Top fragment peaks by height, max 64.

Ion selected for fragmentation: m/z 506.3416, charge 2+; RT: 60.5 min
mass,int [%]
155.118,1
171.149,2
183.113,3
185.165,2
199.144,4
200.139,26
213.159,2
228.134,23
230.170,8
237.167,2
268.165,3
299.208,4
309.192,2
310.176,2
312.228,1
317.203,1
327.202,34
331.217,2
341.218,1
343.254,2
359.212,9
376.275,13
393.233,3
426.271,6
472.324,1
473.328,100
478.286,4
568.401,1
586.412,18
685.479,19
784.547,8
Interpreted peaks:
| m/z | ion |
|---|---|
| 376.275 | y1+ +K[+229.1629] |
| 473.328 | y2+ +P |
| 586.412 | y3+ +I |
| 685.479 | y4+ +V |
| 784.547 | y5+ +V |
| 228.134 | b2+ +NL |
| 327.202 | b3+ +V |
| 426.271 | b4+ +V |
| 568.401 | y3-H2O+ |
| 309.192 | b3-H2O+ |
| 310.176 | b3-NH3+ |
| 200.139 | a2+ |
| 299.208 | a3+ |
| 171.149 | internal VV-CO |
| 185.165 | internal LV-CO |
| 199.144 | internal VV |
| 213.159 | internal LV |
| 312.228 | internal LVV |
| 230.170 | tag ion |
Rank 1: NLVVIPK[+229.1629]
Chance of being right: 0.99
Mods: a TMT 6/10/11-plex tag on K7 | Monoisotopic mass: 1010.6691 Da | Mass error: -0.5 ppm | Source protein: NADP-dependent oxidoreductase domain-containing protein (AKR1B1, A0ABI7WVV1) | Taxon: Felis catus

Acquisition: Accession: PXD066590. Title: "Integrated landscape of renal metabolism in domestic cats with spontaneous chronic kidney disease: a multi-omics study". Species: Felis catus. Conditions of this sample: material: kidney medulla. Digestion enzyme: trypsin. Which instrument? Orbitrap Fusion Lumos.